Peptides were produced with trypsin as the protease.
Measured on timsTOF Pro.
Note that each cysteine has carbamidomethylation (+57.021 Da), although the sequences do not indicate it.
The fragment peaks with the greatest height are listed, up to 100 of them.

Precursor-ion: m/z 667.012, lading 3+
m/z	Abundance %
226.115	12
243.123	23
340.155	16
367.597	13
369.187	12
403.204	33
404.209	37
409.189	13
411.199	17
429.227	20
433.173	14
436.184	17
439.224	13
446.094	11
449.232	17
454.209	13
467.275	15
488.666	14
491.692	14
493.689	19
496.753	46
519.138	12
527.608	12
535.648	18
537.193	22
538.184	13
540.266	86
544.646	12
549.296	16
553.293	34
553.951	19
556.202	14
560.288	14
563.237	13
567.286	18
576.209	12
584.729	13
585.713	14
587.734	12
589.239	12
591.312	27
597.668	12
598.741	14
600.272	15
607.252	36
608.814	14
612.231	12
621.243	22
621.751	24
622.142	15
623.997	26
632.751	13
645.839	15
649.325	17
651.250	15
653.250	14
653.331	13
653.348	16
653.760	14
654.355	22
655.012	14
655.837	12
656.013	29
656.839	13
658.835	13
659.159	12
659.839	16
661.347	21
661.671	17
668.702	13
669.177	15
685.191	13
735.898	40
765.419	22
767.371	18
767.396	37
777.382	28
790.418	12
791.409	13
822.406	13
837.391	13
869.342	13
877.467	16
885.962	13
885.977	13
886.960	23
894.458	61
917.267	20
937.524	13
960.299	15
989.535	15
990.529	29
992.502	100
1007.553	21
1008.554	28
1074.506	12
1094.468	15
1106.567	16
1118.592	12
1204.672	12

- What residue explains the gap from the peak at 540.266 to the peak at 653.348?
  The distance between the peaks is 113.082, which fits the residue mass of leucine or isoleucine (L/I), 113.084.

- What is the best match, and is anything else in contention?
  EVLSTHQVLPQNIHPMR, probability 99%

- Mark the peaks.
  992.502 y8+, 540.266 y4+, 894.458 b8+, 496.753 y8++, 767.396 y6+, 553.293 y9++, 403.204 y3+, 990.529 b9-NH3+, 777.382 b7-H2O+, 661.347 precursor-NH3+++, 1007.553 b9+, 429.227 b4+, 649.325 b6-H2O+, 877.467 y15-NH3++, 653.348 y5+, 989.535 b9-H2O+, 439.224 b8-NH3++, 885.977 y15++, 790.418 b14-NH3++, 1204.672 y10+

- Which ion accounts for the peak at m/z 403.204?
  It is y3+ at m/z 403.204: the last 3 residues (PMR), charge 1+.

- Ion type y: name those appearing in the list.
  y3, y4, y5, y6, y8, y9, y10 and y15.